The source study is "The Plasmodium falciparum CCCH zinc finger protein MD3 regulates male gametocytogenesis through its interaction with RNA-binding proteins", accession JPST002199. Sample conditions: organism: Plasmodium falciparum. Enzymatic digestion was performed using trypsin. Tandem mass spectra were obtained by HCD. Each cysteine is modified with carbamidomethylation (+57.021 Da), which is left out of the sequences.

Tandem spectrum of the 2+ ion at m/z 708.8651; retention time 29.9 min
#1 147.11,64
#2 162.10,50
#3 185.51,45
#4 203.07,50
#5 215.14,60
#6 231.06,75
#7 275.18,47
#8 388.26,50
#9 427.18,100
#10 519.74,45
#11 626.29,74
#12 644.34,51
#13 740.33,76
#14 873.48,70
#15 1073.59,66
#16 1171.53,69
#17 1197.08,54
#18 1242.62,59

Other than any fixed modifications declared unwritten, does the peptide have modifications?
No, nothing to report.

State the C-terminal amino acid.
K, lysine.

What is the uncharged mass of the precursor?
It comes to 1415.716 Da, via (m/z − 1.00728) × 2.

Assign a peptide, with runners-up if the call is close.
DDITVNEEILQK
P(correct): 99%

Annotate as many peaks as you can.
  147.11 y1
  203.07 a2
  215.14 int(IT)
  231.06 b2
  275.18 y2
  388.26 y3
  427.18 b4-H2O
  873.48 y7
  1073.59 y9

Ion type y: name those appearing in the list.
y1, y2, y3, y7 and y9.

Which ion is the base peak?
m/z 427.18 is identified as b4-H2O, representing the first 4 residues (DDIT), charge 1+ after loss of water.

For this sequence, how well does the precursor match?
The calculated m/z comes out at 708.8645, for an error of +0.9 ppm.